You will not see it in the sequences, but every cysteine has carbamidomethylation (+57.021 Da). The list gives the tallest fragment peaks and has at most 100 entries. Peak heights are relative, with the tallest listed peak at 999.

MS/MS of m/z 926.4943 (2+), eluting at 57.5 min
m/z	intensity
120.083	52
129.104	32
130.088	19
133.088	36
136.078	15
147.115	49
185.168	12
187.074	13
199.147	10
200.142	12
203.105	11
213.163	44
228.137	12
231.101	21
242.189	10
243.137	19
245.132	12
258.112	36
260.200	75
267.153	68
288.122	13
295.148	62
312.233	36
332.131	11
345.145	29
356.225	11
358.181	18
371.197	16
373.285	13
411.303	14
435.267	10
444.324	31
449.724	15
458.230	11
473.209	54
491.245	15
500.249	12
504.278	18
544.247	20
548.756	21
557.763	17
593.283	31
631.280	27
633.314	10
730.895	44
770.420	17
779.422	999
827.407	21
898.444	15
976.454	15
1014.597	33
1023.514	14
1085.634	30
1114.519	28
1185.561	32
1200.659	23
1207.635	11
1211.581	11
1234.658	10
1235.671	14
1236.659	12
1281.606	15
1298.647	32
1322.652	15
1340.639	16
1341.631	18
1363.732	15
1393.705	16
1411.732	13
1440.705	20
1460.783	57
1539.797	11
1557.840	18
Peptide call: FFPPYDASPVATDAILK
Certainty: 0.99
Modified residues: none; Calculated mass: 1850.9455 Da; Mass error: +15.4 ppm; Share of listed intensity explained: 69%; Bond coverage: 10 of 16; Observed mass: 1850.974 Da
Interpreted peaks:
ion	m/z
imm. F	120.08
y(1)-H2O	129.10
y(1)-NH3	130.09
imm. Y	136.08
y(1)	147.12
int DA	187.07
y(2)-H2O	242.19
int FP	245.13
y(2)	260.20
a(2)	267.15
int ATD	288.12
b(2)	295.15
int PPY	358.18
y(3)	373.29
y(4)	444.32
int PPYD	473.21
int PPYDA	544.25
int PPYDAS	631.28
y(14)++	730.90
y(15)-H2O++	770.42
y(15)++	779.42
y(10)	1014.60
y(11)	1085.63
y(12)	1200.66
y(13)	1363.73
y(14)	1460.78
y(15)	1557.84

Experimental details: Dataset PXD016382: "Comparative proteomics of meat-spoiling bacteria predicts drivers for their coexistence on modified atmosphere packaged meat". Recorded for this sample: material: bacterial cells; medium: meat simulation medium; time: exponential growth phase. The proteins had been digested by trypsin. How were the spectra acquired? On Q Exactive HF-X, using HCD.